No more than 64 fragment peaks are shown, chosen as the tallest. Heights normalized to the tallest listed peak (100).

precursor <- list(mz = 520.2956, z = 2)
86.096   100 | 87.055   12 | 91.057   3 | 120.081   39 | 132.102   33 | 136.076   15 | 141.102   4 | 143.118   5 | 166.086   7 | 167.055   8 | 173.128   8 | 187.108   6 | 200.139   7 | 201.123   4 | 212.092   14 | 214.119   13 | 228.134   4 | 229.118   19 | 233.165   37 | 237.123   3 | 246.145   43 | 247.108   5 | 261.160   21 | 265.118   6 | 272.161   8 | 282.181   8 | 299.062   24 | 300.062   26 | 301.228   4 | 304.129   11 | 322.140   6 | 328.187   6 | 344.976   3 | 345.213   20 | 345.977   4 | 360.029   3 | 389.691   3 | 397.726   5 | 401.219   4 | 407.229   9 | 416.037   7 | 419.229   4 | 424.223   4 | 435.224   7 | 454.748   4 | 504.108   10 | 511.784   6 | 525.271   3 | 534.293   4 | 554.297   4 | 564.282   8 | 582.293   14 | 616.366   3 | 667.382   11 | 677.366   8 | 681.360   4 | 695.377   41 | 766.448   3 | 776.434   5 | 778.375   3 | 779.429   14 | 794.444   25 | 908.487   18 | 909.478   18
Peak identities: immonium L/I (86.096), y2 (246.145), b6 (695.377), immonium F (120.081), a2 (233.165), y1 (132.102), b7 (794.444), b2 (261.160), y3 (345.213), y2-NH3 (229.118), b8 (908.487), immonium Y (136.076), b5 (582.293), y7 (779.429), internal VN (214.119), immonium N (87.055), internal YTG-H2O (304.129), a6 (667.382), b6-H2O (677.366), internal TGI (272.161), b5-H2O (564.282), internal IYTG (435.224), parent-NH3^2 (511.784), internal YTG (322.140), internal YT (265.118), y3-NH3 (328.187), b7-H2O (776.434), internal YT-H2O (247.108), y2-H2O (228.134), b3 (424.223), a5 (554.297), a7 (766.448), internal YT-CO (237.123), y6 (616.366), b4 (525.271)
Possible sequences:
1. FIYTGIVNI	near certain
Modified residues: none; Elemental formula: C51H78N10O13; Theoretical neutral mass: 1038.5750 Da; Intensity explained: 73%; Bond coverage: 7 of 8; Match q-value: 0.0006; Neutral mass: 1038.577 Da

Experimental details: This one is from Homo sapiens. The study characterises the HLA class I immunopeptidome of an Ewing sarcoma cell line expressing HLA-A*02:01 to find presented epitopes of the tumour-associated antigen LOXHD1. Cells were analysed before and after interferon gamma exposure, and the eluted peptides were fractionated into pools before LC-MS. Conditions of this sample: run type: fraction series; strain: SK-N-MC expressing HLA-A*02:01; material: cells; health: Ewing sarcoma; treatment: interferon gamma; dose: 100 IU/mL; time: 24 h; extract: HLA class I peptides (bb7.2 immunoprecipitation); fraction: 1. Peptides analyzed as is, no protease digest. The spectra come from Orbitrap Fusion, and fragmentation was by HCD.